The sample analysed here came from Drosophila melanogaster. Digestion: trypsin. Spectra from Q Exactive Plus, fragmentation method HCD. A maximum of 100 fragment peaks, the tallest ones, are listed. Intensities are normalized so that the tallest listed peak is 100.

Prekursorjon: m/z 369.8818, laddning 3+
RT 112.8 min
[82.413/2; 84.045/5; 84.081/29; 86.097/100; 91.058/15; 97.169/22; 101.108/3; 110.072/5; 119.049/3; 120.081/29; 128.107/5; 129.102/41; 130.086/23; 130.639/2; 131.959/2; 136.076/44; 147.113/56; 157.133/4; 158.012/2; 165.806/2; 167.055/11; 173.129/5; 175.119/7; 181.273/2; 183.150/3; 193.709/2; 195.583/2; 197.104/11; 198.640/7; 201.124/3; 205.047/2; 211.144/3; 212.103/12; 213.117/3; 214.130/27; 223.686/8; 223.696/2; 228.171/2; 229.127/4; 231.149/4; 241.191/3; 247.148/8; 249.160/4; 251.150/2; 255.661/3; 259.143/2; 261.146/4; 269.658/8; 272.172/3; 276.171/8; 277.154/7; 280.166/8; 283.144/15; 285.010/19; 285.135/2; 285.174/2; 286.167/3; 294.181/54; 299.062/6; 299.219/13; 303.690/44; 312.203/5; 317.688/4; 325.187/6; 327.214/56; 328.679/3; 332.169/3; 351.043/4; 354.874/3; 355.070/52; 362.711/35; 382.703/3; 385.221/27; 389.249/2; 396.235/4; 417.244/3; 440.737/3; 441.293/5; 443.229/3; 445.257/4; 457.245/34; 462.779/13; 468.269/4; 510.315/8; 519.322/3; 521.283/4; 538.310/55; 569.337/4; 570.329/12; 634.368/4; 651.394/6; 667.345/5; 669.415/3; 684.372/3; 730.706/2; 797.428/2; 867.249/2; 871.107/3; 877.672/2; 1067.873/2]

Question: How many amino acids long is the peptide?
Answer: Number of residues: 9.

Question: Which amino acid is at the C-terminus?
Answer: Lysine, i.e. K.

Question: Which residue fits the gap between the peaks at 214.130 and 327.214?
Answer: The spacing of 113.084 matches leucine or isoleucine (L/I), whose residue mass is 113.084.

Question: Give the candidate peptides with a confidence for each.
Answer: GRLPNLYFK [very strong]

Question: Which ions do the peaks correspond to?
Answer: 84.081 [imm. K-NH3], 86.097 [imm. L/I], 101.108 [imm. K], 120.081 [imm. F], 129.102 [y1-H2O], 130.086 [y1-NH3], 136.076 [imm. Y], 147.113 [y1], 183.150 [internal LP-CO], 197.104 [b2-NH3], 211.144 [internal LP], 212.103 [internal PN], 214.130 [b2], 229.127 [y3(2+)], 261.146 [b5-NH3(2+)], 269.658 [b5(2+)], 276.171 [y2-H2O], 277.154 [y2-NH3], 294.181 [y2], 299.219 [a3], 317.688 [b6-NH3(2+)], 325.187 [internal LPN], 327.214 [b3], 382.703 [y6-NH3(2+)], 457.245 [y3], 510.315 [a5], 521.283 [b5-NH3], 538.310 [b5], 570.329 [y4], 634.368 [b6-NH3], 651.394 [b6], 667.345 [y5-NH3], 684.372 [y5], 797.428 [b7-NH3]

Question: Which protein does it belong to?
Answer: LD09503p (CG4877, Q95RV6), residues 93 to 101 (other genes whose proteins hold it: 1).

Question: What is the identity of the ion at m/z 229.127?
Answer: It is y3(2+) at m/z 229.127: the last 3 residues (YFK), charge 2+.

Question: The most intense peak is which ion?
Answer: m/z 86.097 is labelled imm. L/I, which refers to the immonium ion of leucine or isoleucine.

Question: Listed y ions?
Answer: y1, y2, y3, y4 and y5.